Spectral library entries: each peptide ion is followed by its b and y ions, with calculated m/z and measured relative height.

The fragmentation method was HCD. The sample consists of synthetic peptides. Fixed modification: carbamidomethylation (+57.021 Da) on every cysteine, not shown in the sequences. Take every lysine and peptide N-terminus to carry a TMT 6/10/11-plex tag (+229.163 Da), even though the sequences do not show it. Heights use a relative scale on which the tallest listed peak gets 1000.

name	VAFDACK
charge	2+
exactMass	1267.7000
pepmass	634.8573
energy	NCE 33
940.476: 580 = y6, 893.439: 50 = b6, 869.439: 280 = y5, 733.408: 110 = b5, 722.370: 240 = y4, 662.371: 750 = b4
607.344: 1000 = y3, 547.344: 160 = b3, 536.306: 180 = y2, 400.276: 420 = b2, 376.276: 250 = y1, 329.239: 580 = b1
END

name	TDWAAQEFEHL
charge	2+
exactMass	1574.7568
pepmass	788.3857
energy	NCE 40
1307.611: 50 = b9, 1178.568: 90 = b8, 1031.500: 390 = b7, 902.457: 420 = b6, 703.361: 950 = b4, 632.324: 500 = b3
545.272: 30 = y4, 446.245: 1000 = b2, 398.203: 60 = y3, 331.218: 140 = b1, 269.161: 790 = y2, 132.102: 20 = y1
END

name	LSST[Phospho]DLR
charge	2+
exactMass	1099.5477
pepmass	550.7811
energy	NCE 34
813.359: 50 = b5, 517.318: 10 = b3, 430.286: 30 = b2, 403.230: 30 = y3, 343.254: 50 = b1, 288.203: 1000 = y2
175.119: 110 = y1
END

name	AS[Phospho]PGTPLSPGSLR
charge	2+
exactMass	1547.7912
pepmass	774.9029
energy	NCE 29
1374.687: 40 = b12, 1081.600: 1000 = y11, 933.464: 50 = b7, 927.526: 50 = y9, 826.478: 360 = y8, 729.425: 20 = y7
723.328: 20 = b5, 622.280: 30 = b4, 616.341: 110 = y6, 529.309: 170 = y5, 468.206: 430 = b2, 301.207: 240 = b1
288.203: 30 = y2, 175.119: 260 = y1
END

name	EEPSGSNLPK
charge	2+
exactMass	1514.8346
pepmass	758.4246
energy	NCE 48
1043.521: 20 = b8, 1028.594: 10 = y8, 930.437: 220 = b7, 816.394: 130 = b6, 787.488: 20 = y5, 729.362: 110 = b5
700.456: 10 = y4, 672.340: 80 = b4, 586.413: 60 = y3, 585.308: 70 = b3, 488.255: 680 = b2, 473.328: 1000 = y2
376.276: 330 = y1, 359.213: 970 = b1
END

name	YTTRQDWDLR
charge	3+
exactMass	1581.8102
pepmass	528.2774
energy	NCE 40
994.516: 10 = b6, 832.395: 40 = y6, 751.430: 20 = b4, 704.336: 40 = y5, 648.315: 300 = b8(2+), 595.329: 60 = b3
590.801: 30 = b7(2+), 589.309: 100 = y4, 497.761: 300 = b6(2+), 494.281: 90 = b2, 440.248: 30 = b5(2+), 403.230: 40 = y3
393.234: 100 = b1, 376.219: 60 = b4(2+), 288.203: 1000 = y2, 175.119: 390 = y1
END

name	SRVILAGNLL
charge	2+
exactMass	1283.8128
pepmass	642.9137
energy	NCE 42
1040.641: 410 = b8, 968.625: 30 = y9, 926.598: 180 = b7, 869.577: 60 = b6, 798.540: 80 = b5, 685.456: 70 = b4
577.366: 60 = b9(2+), 572.372: 40 = b3, 520.824: 1000 = b8(2+), 473.303: 100 = b2, 463.803: 420 = b7(2+), 435.292: 150 = b6(2+)
399.774: 140 = b5(2+), 317.202: 30 = b1, 245.186: 110 = y2, 132.102: 80 = y1
END

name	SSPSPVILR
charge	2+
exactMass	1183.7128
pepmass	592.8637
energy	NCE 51
784.440: 90 = b6, 781.493: 60 = y7, 685.372: 50 = b5, 684.440: 20 = y6, 597.408: 80 = y5, 588.319: 1000 = b4
500.355: 30 = y4, 404.234: 760 = b2, 401.287: 70 = y3, 317.202: 390 = b1, 288.203: 100 = y2, 175.119: 960 = y1
END

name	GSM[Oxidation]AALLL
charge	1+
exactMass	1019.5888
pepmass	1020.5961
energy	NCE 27
889.501: 1000 = b7, 776.417: 970 = b6, 663.333: 530 = b5, 592.296: 230 = b4, 521.259: 130 = b3, 374.224: 80 = b2
287.192: 50 = b1
END

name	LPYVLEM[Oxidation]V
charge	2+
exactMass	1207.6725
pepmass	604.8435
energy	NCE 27
1091.601: 50 = b7, 944.565: 610 = b6, 815.523: 670 = b5, 702.439: 1000 = b4, 603.370: 200 = b3, 507.248: 70 = y4
440.307: 20 = b2, 394.164: 110 = y3, 343.254: 190 = b1, 265.122: 640 = y2, 118.086: 10 = y1
END

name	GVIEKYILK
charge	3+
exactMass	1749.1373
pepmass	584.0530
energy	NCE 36
1364.892: 140 = y7, 1261.792: 60 = b7, 1251.808: 50 = y6, 1148.708: 60 = b6, 1122.765: 60 = y5, 985.645: 50 = b5
765.507: 480 = y4, 732.484: 180 = y8(2+), 687.942: 630 = b8(2+), 682.950: 590 = y7(2+), 631.400: 1000 = b7(2+), 628.387: 470 = b4
626.407: 380 = y6(2+), 602.444: 490 = y3, 574.858: 880 = b6(2+), 561.886: 690 = y5(2+), 499.344: 320 = b3, 493.326: 550 = b5(2+)
489.360: 870 = y2, 386.260: 590 = b2, 376.276: 830 = y1, 287.192: 260 = b1
END